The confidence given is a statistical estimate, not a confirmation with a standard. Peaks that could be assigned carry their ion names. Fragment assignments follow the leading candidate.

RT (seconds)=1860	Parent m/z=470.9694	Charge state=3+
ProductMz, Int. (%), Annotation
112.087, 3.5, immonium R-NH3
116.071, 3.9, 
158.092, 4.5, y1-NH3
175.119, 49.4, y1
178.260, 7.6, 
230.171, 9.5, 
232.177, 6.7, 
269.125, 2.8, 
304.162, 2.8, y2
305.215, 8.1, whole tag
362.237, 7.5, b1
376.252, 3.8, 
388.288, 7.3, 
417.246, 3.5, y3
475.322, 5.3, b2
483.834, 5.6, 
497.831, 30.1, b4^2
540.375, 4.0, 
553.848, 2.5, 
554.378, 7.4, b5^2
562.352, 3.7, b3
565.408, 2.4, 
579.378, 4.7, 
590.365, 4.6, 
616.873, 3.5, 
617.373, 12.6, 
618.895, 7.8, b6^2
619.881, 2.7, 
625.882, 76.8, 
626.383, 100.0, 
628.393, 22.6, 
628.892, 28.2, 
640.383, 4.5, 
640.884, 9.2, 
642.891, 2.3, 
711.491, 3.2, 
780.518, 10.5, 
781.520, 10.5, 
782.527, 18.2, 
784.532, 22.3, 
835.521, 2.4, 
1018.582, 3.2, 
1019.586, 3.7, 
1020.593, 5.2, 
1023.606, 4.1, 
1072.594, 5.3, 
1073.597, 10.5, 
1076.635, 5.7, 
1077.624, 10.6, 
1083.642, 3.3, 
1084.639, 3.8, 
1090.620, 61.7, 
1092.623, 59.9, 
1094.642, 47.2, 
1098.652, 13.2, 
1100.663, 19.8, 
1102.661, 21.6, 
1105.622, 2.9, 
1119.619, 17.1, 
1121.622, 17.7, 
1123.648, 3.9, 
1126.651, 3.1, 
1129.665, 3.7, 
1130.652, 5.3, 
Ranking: {"[+304.2071]-GLSK[+304.2071]IER": "90%"}
Modifications: a TMTpro tag on the N-terminus and a TMTpro tag on K4
Elemental formula: C50[13C]14H113N13[15N]4O17
Explained intensity: 16%
From protein: Sarcoplasmic/endoplasmic reticulum calcium ATPase 2 (Atp2a2, O55143)
Protein positions: 461-467
Species: Mus musculus

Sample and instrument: The sample comes from Mus musculus. Sample details: material: heart. Digestion: trypsin. Acquisition: HCD on Orbitrap Fusion Lumos.